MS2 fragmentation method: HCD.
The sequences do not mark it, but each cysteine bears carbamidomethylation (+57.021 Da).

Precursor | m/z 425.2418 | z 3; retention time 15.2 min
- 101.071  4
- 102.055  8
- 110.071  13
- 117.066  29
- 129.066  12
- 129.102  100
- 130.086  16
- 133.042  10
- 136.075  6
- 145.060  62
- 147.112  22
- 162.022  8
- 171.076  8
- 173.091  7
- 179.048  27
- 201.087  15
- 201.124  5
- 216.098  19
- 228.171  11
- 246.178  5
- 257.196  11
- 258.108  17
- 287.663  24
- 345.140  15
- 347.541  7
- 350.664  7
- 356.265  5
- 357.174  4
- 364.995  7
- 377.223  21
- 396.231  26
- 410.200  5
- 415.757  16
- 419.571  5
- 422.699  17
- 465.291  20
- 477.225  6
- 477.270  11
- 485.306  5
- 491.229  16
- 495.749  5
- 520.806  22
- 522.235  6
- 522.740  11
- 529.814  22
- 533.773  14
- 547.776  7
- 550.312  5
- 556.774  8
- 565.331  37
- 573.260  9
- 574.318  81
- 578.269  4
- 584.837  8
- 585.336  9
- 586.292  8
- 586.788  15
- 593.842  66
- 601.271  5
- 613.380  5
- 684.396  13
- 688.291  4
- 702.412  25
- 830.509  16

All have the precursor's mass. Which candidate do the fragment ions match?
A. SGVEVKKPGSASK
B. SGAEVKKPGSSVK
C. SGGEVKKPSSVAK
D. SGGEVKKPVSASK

The answer is SGAEVKKPGSSVK, option B.

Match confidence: 99%
Identified fragments: 147.11 [y1] | 246.18 [y2] | 477.27 [y5] | 574.32 [y6] | 287.66 [y6²⁺] | 702.41 [y7] | 830.51 [y8] | 415.76 [y8²⁺] | 465.29 [y9²⁺] | 529.81 [y10²⁺] | 565.33 [y11²⁺] | 377.22 [y11³⁺] | 593.84 [y12²⁺] | 396.23 [y12³⁺] | 145.06 [b2] | 216.10 [b3] | 345.14 [b4] | 129.10 [y1-H2O] | 130.09 [y1-NH3] | 228.17 [y2-H2O] | 684.40 [y7-H2O] | 520.81 [y10-H2O²⁺] | 584.84 [y12-H2O²⁺] | 117.07 [a2] | 101.07 [internal GA-CO] | 129.07 [internal GA] | 173.09 [internal AE-CO] | 201.09 [internal AE] | 257.20 [internal KK] | 258.11 [internal GAE] | 356.27 [internal VKK] | 357.17 [internal GAEV] | 485.31 [internal EVKK] | 102.06 [imm E] | 585.34 [y12-H2O²⁺ 13C]